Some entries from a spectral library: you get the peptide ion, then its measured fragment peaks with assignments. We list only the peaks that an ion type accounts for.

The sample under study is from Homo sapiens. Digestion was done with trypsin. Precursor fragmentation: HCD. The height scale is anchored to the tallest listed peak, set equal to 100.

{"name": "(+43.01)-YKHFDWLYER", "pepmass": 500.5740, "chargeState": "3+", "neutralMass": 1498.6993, "mz_values": [110.07,120.08,136.08,159.09,175.12,285.14,293.11,304.16,367.67,400.16,450.20,455.20,467.22,580.31,583.27,583.77,717.29,734.32,766.39,881.41,903.38,1028.47], "intensity_values": [21,18,51,43,35,6,6,19,6,13,5,10,100,40,5,6,10,9,16,8,7,5], "ion": ["Imm-H","Imm-F","Imm-Y","Imm-W","y1","int HF","int YE","y2","b5^2+","int HFD","y3-17","b3-17","y3","y4","y8^2+","y8^2+ isotope","b5-17","b5","y5","y6","b6-17","y7"]}
Posterior probability: 0.99

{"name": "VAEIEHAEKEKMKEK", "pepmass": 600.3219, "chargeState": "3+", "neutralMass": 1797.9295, "mz_values": [102.06,110.07,129.10,130.09,143.12,147.11,171.11,173.09,201.09,258.14,276.15,629.34,693.86,750.40,805.92,814.92,850.44,1120.59], "intensity_values": [35,100,80,14,56,18,39,8,22,18,14,21,14,19,20,24,34,17], "ion": ["Imm-E","Imm-H","y1-18","y1-17","a2","y1","b2","int AE-28","int AE","y2-18","y2","y10^2+","y11^2+","y12^2+","y13-18^2+","y13^2+","y14^2+","y9"]}
Posterior probability: 0.99

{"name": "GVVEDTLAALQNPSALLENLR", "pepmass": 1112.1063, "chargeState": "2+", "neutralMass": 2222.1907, "mz_values": [175.12,402.25,531.29,644.37,714.37,757.45,767.39,785.40,856.44,1012.58,1126.61,1237.64,1254.68,1367.77,1438.80,1509.84,1622.93], "intensity_values": [11,19,19,21,21,7,8,23,21,100,82,19,83,76,75,60,9], "ion": ["y1","y3","y4","y5","b7","y6","b8-18","b8","b9","y9","y10","y11-17","y11","y12","y13","y14","y15"]}
Posterior probability: 0.99

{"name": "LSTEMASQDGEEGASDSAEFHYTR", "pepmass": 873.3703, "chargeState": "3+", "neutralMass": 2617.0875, "mz_values": [201.12,231.10,276.17,284.16,439.23,576.29,670.79,723.36,828.35,852.39,885.86,886.36,941.38,993.41,1010.47,1028.93,1094.45,1125.50,1212.53,1340.60,1469.64], "intensity_values": [23,35,33,26,54,67,23,44,41,24,34,41,33,100,55,71,25,37,77,62,30], "ion": ["b2","int TE","y2","b3-18","y3","y4","y12^2+","y5","y15^2+","y6","y16^2+","y16^2+ isotope","y17-17^2+","y18^2+","y8","y19^2+","y20^2+","y9","y10","y12","y13"]}
Posterior probability: 0.99

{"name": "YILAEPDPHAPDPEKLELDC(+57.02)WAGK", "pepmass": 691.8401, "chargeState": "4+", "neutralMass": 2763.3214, "mz_values": [201.09,204.13,213.09,227.10,235.12,249.16,275.17,277.15,306.16,314.17,355.20,390.24,518.24,610.31,621.28,654.99,723.36,725.68,736.30,829.40,830.06,830.40,849.39,864.92,865.42,978.43,981.97,1088.01,1088.51,1091.52,1445.71,1657.80], "intensity_values": [7,12,11,7,37,100,9,42,11,11,6,7,36,8,14,16,38,13,11,14,12,20,17,12,14,22,25,11,20,18,8,7], "ion": ["int AE","y2","int PD","int EP","int PH","a2","y3","b2","int PHA","int LAE","int PEK","b3","int PDPHA","y10^2+","y5","y17^3+","y12^2+","y19^3+","y6","y14^2+","y22^3+","y22^3+ isotope","y7","y15^2+","y15^2+ isotope","y8","y17^2+","y19^2+","y19^2+ isotope","y9","y12","y14"]}
Posterior probability: 0.99

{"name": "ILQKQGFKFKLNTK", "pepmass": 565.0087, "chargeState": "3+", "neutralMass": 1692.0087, "mz_values": [120.08,129.10,147.11,199.18,227.18,242.15,248.16,362.20,475.29,597.34,603.38,661.38,669.90,724.92,725.42,750.45,790.47,1082.64], "intensity_values": [33,78,17,100,26,18,23,26,32,19,15,19,34,39,72,38,37,22], "ion": ["Imm-F","y1-18","y1","a2","b2","int LQ","y2","y3","y4","y10-17^2+","y5","y11-17^2+","y11^2+","y12-18^2+","y12-17^2+","y6","y13^2+","y9"]}
Posterior probability: 0.99